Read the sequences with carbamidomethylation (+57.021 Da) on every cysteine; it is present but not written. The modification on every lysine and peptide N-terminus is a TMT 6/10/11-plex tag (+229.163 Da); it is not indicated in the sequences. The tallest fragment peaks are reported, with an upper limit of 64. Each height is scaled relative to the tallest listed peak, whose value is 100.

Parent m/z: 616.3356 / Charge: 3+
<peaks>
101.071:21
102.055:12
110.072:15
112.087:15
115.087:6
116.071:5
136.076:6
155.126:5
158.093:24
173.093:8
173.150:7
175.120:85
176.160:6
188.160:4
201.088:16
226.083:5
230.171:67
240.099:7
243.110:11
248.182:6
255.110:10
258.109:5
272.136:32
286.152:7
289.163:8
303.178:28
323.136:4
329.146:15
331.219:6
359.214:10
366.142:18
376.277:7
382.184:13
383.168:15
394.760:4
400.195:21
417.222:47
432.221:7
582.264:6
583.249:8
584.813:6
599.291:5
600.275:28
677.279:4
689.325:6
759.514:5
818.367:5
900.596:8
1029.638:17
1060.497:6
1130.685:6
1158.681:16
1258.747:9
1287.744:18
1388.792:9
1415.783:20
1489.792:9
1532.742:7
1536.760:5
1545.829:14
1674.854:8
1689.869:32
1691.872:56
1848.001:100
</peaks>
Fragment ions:
m/z 175.120: y1 +R
m/z 303.178: y2 +Q
m/z 432.221: y3 +E
m/z 689.325: y5 +QE
m/z 818.367: y6 +E
m/z 1060.497: y8 +IE
m/z 359.214: b1 +E
m/z 900.596: b4 +AKI
m/z 1029.638: b5 +E
m/z 1158.681: b6 +E
m/z 1415.783: b8 +QE
m/z 158.093: y1-NH3
m/z 286.152: y2-NH3
m/z 331.219: a1
m/z 759.514: a3
m/z 1130.685: a6
m/z 101.071: imm. Q
m/z 102.055: imm. E
m/z 112.087: imm. R-NH3
m/z 230.171: tag ion
First choice: EAKIEEQEEQR
Confidence in the match: 0.99
PTMs: only the fixed ones
Elemental formula: C72[13C]8H133N19[15N]2O28
Precursor error: +0.6 ppm
Explained intensity: 37%
Cleavages seen: 8 of 10
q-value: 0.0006
From protein: Eukaryotic translation initiation factor 4 gamma 3 (EIF4G3, O43432)
Species: Homo sapiens

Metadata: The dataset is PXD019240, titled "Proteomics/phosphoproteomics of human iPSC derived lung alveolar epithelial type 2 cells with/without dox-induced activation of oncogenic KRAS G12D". Sample organism: Homo sapiens. The sample: strain: iPSC line with NKX2-1 GFP and SFTPC tdTomato reporters; material: iPSC-derived alveolar epithelial type 2 cells; genotype: doxycycline-inducible KRAS G12D in AAVS1; extract: whole proteome; tmt mix: doxycycline vs vehicle. The digest was prepared with trypsin. The peptides were measured on Q Exactive HF-X. Where isotope peaks gave a fragment's charge, it was converted to its singly charged m/z.